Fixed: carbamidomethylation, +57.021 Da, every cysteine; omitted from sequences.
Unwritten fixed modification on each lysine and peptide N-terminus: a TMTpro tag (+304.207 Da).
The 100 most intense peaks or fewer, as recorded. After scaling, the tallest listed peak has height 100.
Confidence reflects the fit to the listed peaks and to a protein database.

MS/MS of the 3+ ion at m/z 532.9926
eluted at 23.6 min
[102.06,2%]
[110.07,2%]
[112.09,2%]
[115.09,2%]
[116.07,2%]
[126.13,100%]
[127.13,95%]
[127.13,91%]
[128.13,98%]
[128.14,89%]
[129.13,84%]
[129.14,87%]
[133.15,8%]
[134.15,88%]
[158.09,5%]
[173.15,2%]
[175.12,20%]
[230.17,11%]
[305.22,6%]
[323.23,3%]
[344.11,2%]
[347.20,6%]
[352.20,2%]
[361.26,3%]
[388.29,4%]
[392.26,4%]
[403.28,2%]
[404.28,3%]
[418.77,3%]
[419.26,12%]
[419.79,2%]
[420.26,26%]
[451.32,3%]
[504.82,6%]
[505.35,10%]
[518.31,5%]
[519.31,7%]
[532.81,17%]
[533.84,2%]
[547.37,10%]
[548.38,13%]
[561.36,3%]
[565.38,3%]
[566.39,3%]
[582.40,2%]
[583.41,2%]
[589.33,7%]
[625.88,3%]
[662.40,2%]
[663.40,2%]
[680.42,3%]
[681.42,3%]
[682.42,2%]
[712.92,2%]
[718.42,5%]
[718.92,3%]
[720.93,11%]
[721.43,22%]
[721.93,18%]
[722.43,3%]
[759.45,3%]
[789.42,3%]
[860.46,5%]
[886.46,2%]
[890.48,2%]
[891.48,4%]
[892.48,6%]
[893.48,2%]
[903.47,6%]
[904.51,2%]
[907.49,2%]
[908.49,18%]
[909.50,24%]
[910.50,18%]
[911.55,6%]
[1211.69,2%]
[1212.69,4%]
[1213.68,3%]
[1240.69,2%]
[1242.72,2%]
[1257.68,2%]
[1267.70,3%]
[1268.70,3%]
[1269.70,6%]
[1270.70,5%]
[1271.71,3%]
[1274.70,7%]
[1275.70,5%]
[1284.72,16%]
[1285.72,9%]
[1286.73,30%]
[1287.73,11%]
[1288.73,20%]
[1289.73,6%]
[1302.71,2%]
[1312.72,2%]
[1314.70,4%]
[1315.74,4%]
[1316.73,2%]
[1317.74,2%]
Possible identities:
- KAAELETAR, fairly high, 90%
Modifications: only the fixed ones | Precursor mass error: +4.2 ppm | Intensity explained: 62% | Protein match: F-box only protein 41 (Fbxo41, Q6NS60) | Location: 242-250 | Residues whose order the peaks leave open: A3-E4, T7-A8
Assigned peaks: 102.06: immonium E; 112.09: immonium R-NH3; 126.13: tag reporter; 127.13: tag reporter; 127.13: tag reporter; 128.13: tag reporter; 128.14: tag reporter; 129.13: tag reporter; 129.14: tag reporter; 133.15: tag reporter; 134.15: tag reporter; 158.09: y1-NH3; 175.12: y1; 305.22: intact tag; 347.20: y3; 504.82: b4^2; 561.36: b5^2; 589.33: y5; 625.88: b6^2; 789.42: y7; 860.46: y8

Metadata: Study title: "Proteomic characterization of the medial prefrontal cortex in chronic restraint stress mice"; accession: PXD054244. In terms of species, the sample is from Mus musculus. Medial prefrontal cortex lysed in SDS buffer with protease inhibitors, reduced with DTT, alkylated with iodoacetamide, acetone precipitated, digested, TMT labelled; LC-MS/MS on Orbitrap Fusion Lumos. Experimental condition: material: medial prefrontal cortex. The protease used was trypsin. These spectra were measured on Orbitrap Fusion Lumos.